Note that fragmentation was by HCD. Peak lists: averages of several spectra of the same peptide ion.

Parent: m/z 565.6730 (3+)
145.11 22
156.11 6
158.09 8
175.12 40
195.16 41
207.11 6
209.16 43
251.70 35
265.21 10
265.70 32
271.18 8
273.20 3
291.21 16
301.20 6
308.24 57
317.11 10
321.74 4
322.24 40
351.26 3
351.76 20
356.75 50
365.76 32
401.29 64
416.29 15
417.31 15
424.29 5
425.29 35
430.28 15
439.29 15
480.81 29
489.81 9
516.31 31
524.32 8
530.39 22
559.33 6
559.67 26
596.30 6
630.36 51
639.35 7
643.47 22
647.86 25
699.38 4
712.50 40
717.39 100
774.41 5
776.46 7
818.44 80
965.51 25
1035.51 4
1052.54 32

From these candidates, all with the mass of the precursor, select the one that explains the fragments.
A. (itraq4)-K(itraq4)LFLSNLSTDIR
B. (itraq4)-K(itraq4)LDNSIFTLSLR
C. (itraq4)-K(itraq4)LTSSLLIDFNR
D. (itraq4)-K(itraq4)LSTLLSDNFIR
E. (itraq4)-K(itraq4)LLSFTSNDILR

Result: E, (itraq4)-K(itraq4)LLSFTSNDILR. b and y ions matched: 7 for A, 5 for B, 5 for C, 6 for D and 18 for E.

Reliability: 0.99
Peak labels: 717.39 = y6 | 818.44 = y7 | 401.29 = y3 | 630.36 = y5 | 356.75 = b4-H2O(2+) | 209.16 = b1(2+) | 322.24 = b3(2+) | 712.50 = b4-H2O | 175.12 = y1 | 265.70 = b2(2+) | 365.76 = b4(2+) | 1052.54 = y9 | 516.31 = y4 | 480.81 = b6-H2O(2+) | 559.67 = p-H2O(3+) | 965.51 = y8 | 647.86 = b9(2+) | 643.47 = b3 | 530.39 = b2 | 145.11 = whole tag | 430.28 = b5-H2O(2+) | 439.29 = b5(2+) | 417.31 = b1 | 317.11 = internal-SND | 489.81 = b6(2+) | 524.32 = b7-H2O(2+) | 271.18 = y2-NH3 | 158.09 = y1-NH3 | 639.35 = b9-NH3(2+) | 1035.51 = y9-NH3 | 699.38 = y6-H2O